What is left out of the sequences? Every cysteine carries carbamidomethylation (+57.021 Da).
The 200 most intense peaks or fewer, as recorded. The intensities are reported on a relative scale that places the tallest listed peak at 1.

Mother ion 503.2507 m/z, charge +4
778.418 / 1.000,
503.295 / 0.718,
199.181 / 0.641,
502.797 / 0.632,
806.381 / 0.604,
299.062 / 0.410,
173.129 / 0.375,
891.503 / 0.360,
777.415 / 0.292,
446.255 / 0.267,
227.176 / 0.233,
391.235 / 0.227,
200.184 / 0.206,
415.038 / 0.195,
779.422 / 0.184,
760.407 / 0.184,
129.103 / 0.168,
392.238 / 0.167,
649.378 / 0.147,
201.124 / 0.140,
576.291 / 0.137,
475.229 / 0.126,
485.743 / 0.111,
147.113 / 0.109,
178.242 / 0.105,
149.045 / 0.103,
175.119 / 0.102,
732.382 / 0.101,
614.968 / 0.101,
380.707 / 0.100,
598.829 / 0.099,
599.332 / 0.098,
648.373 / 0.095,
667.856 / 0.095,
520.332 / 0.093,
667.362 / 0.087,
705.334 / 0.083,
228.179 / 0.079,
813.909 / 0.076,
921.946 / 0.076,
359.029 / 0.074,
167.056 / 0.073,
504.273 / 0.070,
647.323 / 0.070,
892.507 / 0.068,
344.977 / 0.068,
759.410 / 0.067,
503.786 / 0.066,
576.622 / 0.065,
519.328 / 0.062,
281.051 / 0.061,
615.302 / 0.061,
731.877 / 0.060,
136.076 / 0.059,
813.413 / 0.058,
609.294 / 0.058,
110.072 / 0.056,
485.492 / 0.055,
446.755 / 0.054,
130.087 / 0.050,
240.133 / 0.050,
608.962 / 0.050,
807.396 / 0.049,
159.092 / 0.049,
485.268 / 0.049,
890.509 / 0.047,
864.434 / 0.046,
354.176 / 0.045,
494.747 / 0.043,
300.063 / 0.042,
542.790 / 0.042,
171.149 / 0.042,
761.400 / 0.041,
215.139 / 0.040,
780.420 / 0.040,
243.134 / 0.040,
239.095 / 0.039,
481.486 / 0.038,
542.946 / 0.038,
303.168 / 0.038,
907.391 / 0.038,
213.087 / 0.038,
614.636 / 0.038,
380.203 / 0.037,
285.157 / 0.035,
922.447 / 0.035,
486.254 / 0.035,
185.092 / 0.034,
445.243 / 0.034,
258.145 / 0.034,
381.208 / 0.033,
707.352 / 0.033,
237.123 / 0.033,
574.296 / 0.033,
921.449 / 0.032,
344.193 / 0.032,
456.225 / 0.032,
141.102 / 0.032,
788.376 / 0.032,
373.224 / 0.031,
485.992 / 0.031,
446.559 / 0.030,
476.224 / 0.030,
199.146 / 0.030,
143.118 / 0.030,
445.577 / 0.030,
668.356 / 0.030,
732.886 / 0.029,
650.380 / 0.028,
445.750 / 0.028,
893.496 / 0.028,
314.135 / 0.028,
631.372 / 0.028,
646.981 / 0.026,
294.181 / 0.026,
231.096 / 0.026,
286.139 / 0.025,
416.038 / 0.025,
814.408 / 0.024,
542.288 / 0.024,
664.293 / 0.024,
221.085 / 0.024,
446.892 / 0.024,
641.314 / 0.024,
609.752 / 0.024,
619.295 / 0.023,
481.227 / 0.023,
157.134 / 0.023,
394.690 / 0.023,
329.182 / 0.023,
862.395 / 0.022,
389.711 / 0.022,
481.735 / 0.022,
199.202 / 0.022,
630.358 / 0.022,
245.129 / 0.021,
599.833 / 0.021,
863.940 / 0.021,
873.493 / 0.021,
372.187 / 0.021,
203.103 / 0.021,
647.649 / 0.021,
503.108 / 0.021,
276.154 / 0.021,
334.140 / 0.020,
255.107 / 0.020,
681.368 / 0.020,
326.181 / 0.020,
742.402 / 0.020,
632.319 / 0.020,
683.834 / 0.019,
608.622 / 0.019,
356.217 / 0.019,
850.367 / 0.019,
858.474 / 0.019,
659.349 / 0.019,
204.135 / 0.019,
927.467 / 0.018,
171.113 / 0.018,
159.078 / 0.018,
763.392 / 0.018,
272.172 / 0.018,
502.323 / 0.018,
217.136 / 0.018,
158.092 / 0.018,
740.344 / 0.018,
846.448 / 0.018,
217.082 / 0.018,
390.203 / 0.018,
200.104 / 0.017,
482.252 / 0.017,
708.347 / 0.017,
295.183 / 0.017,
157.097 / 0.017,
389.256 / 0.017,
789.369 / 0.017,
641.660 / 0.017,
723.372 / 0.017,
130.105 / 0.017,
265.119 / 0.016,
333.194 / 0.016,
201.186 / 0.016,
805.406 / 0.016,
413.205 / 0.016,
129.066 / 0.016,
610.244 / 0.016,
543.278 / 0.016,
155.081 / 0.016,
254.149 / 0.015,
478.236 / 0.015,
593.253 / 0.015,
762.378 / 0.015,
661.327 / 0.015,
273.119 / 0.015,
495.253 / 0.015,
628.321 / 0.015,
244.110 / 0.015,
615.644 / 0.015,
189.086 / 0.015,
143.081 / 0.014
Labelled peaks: 175.12 -> y1 +R; 475.23 -> y4 +GNE; 574.30 -> y5 +V; 927.47 -> y8 +PQQ; 542.29 -> y9++ +R; 598.83 -> y10++ +I; 667.36 -> y11++ +H; 445.24 -> y11+++; 731.88 -> y12++ +E; 813.41 -> y13++ +Y; 863.94 -> y14++ +T; 576.29 -> y14+++; 921.45 -> y15++ +D; 614.64 -> y15+++; 646.98 -> y16+++ +P; 485.49 -> y16++++; 158.09 -> y1-NH3; 723.37 -> y12-NH3++; 788.38 -> b14-NH3++; 141.10 -> a2; 110.07 -> Imm-H; 136.08 -> Imm-Y; 445.58 -> y11+++ isotope; 485.74 -> y16++++ isotope; 485.99 -> y16++++ 2nd isotope; 576.62 -> y14+++ isotope; 599.33 -> y10++ isotope; 599.83 -> y10++ 2nd isotope; 732.38 -> y12++ isotope; 732.89 -> y12++ 2nd isotope; 813.91 -> y13++ isotope; 814.41 -> y13++ 2nd isotope
First choice: APDTYEHIRPQQVGNER 0.90
Calculated mass: 2008.9715 Da
Precursor mass error: +1.1 ppm
Matched intensity: 13%
Bond coverage: 12 of 16
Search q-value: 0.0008
Observed mass: 2008.974 Da
Further peaks fit a co-eluting peptide: LLEEKPFK (2+, m/z 502.30): 147.11 -> y1; 227.18 -> b2; 294.18 -> y2; 356.22 -> b3; 391.24 -> y3; 519.33 -> y4; 648.37 -> y5; 777.42 -> y6

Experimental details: The sample was sourced from Moorella thermoacetica ATCC 39073. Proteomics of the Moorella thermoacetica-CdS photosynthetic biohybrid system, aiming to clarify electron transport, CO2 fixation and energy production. The sample: strain: ATCC 39073. The protein sample was treated with trypsin for digestion. Instrument = Orbitrap Fusion Lumos; fragmentation = HCD.